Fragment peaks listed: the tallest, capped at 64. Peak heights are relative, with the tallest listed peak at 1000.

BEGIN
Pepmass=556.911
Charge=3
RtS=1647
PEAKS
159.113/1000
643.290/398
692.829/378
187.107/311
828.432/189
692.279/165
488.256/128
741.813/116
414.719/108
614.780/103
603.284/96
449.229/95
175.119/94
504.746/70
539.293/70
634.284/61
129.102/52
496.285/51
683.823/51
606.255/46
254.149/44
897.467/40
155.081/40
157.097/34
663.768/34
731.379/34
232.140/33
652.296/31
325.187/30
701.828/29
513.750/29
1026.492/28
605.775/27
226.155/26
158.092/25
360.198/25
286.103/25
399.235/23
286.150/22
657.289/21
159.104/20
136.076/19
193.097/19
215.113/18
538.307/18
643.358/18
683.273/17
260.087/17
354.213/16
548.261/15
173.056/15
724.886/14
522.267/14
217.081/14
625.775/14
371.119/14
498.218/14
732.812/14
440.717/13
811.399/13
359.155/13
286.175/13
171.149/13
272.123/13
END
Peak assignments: 175.119 = y_1, 232.140 = y_2, 360.198 = y_3, 488.256 = y_4, 603.284 = y_5, 731.379 = y_6, 828.432 = y_7, 414.719 = y_7(2+), 498.218 = y_8(2+), 606.255 = y_10(2+), 663.768 = y_11(2+), 692.279 = y_12(2+), 741.813 = y_13(2+), 187.107 = b_2, 286.175 = b_3, 158.092 = y_1-NH3, 215.113 = y_2-NH3, 811.399 = y_7-NH3, 449.229 = y_8-H3PO4(2+), 1026.492 = y_9-H3PO4, 513.750 = y_9-H3PO4(2+), 614.780 = y_11-H3PO4(2+), 643.290 = y_12-H3PO4(2+), 683.273 = y_12-H2O(2+), 692.829 = y_13-H3PO4(2+), 732.812 = y_13-H2O(2+), 325.187 = b_4-H2O, 159.113 = a_2, 129.102 = VG-CO internal, 157.097 = VG internal, 173.056 = GD internal, 217.081 = SE internal, 226.155 = PK internal, 260.087 = GDS internal, 272.123 = VGD internal, 359.155 = VGDS internal
Putative peptide: SVVGDSES(+79.97)PKDQQGR
Certainty: confident
Modified residues: phosphorylation on S8 | Explained intensity: 82% | Organism: Marchantia polymorpha | Observed mass: 1667.711 Da | Order not fixed by the main ion series: S1-V2, S6-E7

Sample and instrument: Organism: Marchantia polymorpha. Digestion: trypsin. Fragmentation was carried out by HCD, with Orbitrap Exploris 480 as the instrument.